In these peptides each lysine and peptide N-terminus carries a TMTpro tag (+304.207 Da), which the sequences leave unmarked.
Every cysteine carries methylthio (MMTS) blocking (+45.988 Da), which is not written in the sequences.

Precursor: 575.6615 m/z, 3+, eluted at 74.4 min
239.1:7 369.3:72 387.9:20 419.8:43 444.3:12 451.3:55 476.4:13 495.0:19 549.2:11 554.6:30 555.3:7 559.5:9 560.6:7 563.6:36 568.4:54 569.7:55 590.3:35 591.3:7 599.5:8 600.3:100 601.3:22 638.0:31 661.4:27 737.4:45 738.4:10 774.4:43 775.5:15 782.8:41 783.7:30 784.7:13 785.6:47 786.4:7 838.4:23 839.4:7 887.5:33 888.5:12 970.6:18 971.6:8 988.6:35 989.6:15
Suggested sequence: AVDALLTHCK
Confidence: 0.99
Modifications: only the fixed ones | Share of listed intensity explained: 80% | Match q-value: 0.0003 | Protein: Ribosomal L1 domain-containing protein 1 (RSL1D1, O76021) | Species: Homo sapiens | Precursor neutral mass: 1723.963 Da | Order not fixed by the main ion series: A1-D3
Explained peaks:
mz,ion
369.3,y3²⁺
387.9,b5²⁺
419.8,y4²⁺
444.3,b6²⁺
451.3,y1
476.4,y5²⁺
495.0,b7²⁺
563.6,b8²⁺
568.4,y7²⁺
569.7,parent-H2O³⁺
590.3,b3
591.3,b3 isotope
600.3,y2
601.3,y2 isotope
638.0,b9²⁺
661.4,b4
737.4,y3
738.4,y3 isotope
774.4,b5
775.5,b5 isotope
838.4,y4
839.4,y4 isotope
887.5,b6
888.5,b6 isotope
970.6,b7-H2O
971.6,b7-H2O isotope
988.6,b7
989.6,b7 isotope

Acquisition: The sample was prepared from Homo sapiens. Experimental condition: strain: neuroblastoma cell line expressing inducible ALK-BirA*; material: cells; extract: streptavidin pull-down of biotinylated proteins. Digestion protease: trypsin. Fragmentation: CID; instrument: Orbitrap Fusion Lumos. Fragment m/z values are accurate only to about 0.5.